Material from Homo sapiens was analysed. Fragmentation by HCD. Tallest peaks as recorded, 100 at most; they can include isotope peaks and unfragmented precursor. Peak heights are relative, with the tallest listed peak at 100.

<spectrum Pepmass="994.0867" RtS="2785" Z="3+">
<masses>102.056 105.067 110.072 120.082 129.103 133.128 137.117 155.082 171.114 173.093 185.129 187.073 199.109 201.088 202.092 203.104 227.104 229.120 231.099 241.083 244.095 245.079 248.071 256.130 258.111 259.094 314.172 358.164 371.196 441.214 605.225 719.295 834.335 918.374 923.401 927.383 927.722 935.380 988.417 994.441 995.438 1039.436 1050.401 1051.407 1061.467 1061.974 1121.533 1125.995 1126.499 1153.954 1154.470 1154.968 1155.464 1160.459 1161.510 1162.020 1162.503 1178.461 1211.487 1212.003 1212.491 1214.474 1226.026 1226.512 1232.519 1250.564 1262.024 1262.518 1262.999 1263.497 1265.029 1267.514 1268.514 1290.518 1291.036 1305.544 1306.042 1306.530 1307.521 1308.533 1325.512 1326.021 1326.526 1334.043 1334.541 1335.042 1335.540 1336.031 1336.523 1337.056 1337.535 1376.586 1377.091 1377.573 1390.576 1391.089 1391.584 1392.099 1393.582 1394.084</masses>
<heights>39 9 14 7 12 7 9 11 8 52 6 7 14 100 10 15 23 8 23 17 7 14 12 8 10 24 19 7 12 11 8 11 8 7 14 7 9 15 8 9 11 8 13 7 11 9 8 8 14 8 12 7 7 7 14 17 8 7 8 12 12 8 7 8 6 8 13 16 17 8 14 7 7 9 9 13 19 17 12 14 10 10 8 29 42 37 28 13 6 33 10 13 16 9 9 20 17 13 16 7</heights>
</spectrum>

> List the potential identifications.
AELGSTDNDLERQEDEQDTDYDHVAD
P(correct): 0.99
Competing matches: -

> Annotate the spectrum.
m/z 441.214: y4
m/z 719.295: y6 +YD
m/z 834.335: y7 +D
m/z 935.380: y8 +T
m/z 1050.401: y9 +D
m/z 1178.461: y10 +Q
m/z 918.374: y15^2+
m/z 1039.436: y17^2+ +LE
m/z 1153.954: y19^2+ +ND
m/z 1211.487: y20^2+ +D
m/z 1262.024: y21^2+ +T
m/z 1305.544: y22^2+ +S
m/z 1334.043: y23^2+ +G
m/z 1390.576: y24^2+ +L
m/z 927.383: y24^3+
m/z 201.088: b2 +AE
m/z 314.172: b3 +L
m/z 371.196: b4 +G
m/z 187.073: y2-H2O
m/z 1160.459: y10-H2O
m/z 1325.512: y23-NH3^2+
m/z 173.093: a2
m/z 988.417: parent-NH3^3+
m/z 358.164: DLE internal
m/z 102.056: imm E
m/z 110.072: imm H
m/z 202.092: b2 13C
m/z 927.722: y24^3+ 13C
m/z 1051.407: y9 13C
m/z 1262.518: y21^2+ 13C
m/z 1306.042: y22^2+ 13C
m/z 1326.021: y23-NH3^2+ 13C
m/z 1326.526: y23-NH3^2+ 13C2
m/z 1334.541: y23^2+ 13C
m/z 1335.042: y23^2+ 13C2
m/z 1335.540: y23^2+ 13C3
m/z 1391.089: y24^2+ 13C
m/z 1391.584: y24^2+ 13C2